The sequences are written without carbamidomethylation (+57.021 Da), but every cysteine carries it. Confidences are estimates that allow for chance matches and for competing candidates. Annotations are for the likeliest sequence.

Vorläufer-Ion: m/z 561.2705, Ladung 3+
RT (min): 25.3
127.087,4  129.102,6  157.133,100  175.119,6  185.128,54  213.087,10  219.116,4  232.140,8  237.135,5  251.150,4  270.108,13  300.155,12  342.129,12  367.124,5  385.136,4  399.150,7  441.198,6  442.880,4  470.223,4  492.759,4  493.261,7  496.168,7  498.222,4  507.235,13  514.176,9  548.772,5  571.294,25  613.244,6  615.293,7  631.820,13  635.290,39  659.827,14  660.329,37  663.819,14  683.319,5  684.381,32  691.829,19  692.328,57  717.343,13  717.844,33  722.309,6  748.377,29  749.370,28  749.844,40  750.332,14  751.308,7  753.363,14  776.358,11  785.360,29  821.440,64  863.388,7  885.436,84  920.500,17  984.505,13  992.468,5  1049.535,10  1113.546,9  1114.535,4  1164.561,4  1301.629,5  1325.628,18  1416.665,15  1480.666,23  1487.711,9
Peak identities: 175.12 = y1 | 232.14 = y2 | 507.24 = y4 | 635.29 = y5 | 748.38 = y6 | 885.44 = y7 | 984.51 = y8 | 492.76 = y8(2+) | 1113.55 = y9 | 1325.63 = y11 | 691.83 = y12(2+) | 185.13 = b2 | 300.16 = b3 | 571.29 = y5-CH4SO | 684.38 = y6-CH4SO | 821.44 = y7-CH4SO | 920.50 = y8-CH4SO | 659.83 = y12-CH4SO(2+) | 683.32 = y12-NH3(2+) | 157.13 = a2 | 213.09 = PD internal | 237.14 = VH internal | 251.15 = HL internal | 270.11 = DGP internal | 342.13 = PDE internal | 385.14 = DGPD internal | 399.15 = GPDE internal | 441.20 = PDEV internal
Peptide: LADGPDEVHLQQM[Oxidation]GR
Posterior probability: 99%
PTMs: oxidation on M13 | Calculated monoisotopic mass: 1680.7890 Da | Protein: Uncharacterized protein (SMACR_07559, A0A8S8ZYA4) | Position in protein: 394-408 | Protein's organism: Sordaria macrospora | Stretches of unproven order: L1-A2, P5-D6, Q12-M13

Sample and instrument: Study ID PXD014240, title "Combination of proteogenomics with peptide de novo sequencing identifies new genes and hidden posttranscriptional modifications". The origin of the sample is Sordaria macrospora. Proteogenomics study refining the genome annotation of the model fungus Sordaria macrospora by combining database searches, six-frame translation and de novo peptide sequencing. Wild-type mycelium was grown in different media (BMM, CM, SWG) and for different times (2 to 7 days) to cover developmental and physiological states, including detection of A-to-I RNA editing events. The sample: strain: R19027 (wild type); genotype: wild type; genome: PRJNA391581; material: mycelium; time: 7 days; medium: BMM liquid medium; method: trypsin digestion, pH 8. The proteins had been digested by trypsin.